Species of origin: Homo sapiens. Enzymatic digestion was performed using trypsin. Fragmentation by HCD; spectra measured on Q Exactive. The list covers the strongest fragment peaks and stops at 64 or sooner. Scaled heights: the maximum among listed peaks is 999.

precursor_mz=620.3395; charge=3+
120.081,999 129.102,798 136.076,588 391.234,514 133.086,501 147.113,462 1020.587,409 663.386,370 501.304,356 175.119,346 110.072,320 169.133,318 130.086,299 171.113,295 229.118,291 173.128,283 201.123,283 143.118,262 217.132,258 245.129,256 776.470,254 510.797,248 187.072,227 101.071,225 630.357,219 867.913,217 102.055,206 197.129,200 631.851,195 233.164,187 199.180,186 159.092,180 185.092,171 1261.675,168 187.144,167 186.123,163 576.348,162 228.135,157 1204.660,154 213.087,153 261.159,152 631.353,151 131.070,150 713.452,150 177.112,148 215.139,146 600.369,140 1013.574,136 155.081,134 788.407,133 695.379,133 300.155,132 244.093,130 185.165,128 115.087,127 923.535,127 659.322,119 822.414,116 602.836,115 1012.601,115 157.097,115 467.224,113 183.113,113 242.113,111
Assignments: 147.11 = y1 +K | 391.23 = y3 +PF | 576.35 = y5 +GK | 663.39 = y6 +S | 776.47 = y7 +L | 923.54 = y8 +F | 1020.59 = y9 +P | 510.80 = y9²⁺ | 1204.66 = y11 +PS | 602.84 = y11²⁺ | 1261.68 = y12 +G | 631.35 = y12²⁺ | 695.38 = y14²⁺ +GA | 788.41 = y16²⁺ +GE | 171.11 = b2 +IG | 129.10 = y1-H2O | 130.09 = y1-NH3 | 143.12 = a2 | 228.14 = int(GLG) | 242.11 = int(GPS) | 244.09 = int(GEG) | 300.16 = int(LGE) | 630.36 = int(PFLSGK) | 102.06 = Imm-E | 120.08 = Imm-F | 631.85 = y12²⁺ iso1
Candidate: IGLGEGAGPSPFLSGKPFK
ID confidence: very high, 99%
PTMs: none
Elemental formula: C87H135N21O24
Error: -1.2 ppm
Backbone bonds with an ion: 12 of 18
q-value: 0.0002
Taxon: Homo sapiens